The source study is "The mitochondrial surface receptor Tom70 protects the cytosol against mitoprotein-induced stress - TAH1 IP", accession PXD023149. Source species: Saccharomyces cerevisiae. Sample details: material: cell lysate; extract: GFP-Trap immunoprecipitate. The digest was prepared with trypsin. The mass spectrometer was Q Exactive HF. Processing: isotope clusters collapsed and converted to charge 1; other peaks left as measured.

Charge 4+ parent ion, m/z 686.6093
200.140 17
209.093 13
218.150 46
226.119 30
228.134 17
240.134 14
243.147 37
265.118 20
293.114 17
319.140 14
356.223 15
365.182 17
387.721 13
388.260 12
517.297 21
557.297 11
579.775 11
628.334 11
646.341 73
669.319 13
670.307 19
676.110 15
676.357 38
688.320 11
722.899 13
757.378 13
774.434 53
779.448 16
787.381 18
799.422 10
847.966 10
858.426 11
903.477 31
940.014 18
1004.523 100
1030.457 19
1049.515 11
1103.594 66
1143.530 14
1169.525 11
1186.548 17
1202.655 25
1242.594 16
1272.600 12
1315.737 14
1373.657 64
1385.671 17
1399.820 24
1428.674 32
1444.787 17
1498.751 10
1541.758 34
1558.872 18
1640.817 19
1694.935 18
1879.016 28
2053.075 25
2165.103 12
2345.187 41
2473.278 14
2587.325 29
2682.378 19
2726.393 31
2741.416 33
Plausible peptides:
1. INK[Carbamyl]YESSPSHIELVVTEKEEAVAK	40%
2. [Carbamyl]-INKYESSPSHIELVVTEKEEAVAK	10%
Fragment assignments, taking the likeliest candidate:
  1004.52 y9
  646.34 y6
  1103.59 y10
  774.43 y7
  218.15 y2
  2345.19 y21
  1541.76 b13
  1428.67 b12
  903.48 y8
  1879.02 y17
  2053.08 y19
  1202.66 y11
  517.30 y5
  265.12 YE-28 internal
  1640.82 b14
  1694.94 y15
  940.01 y17(2+)
  200.14 a2
  1444.79 y13
  1186.55 b10
  293.11 YE internal
  228.13 b2
  779.45 y14(2+)
  1315.74 y12
  722.90 y13(2+)
  387.72 y7(2+)
  2165.10 y20-17
  388.26 y4
  1169.53 b10-17
  628.33 y6-18
  847.97 y15(2+)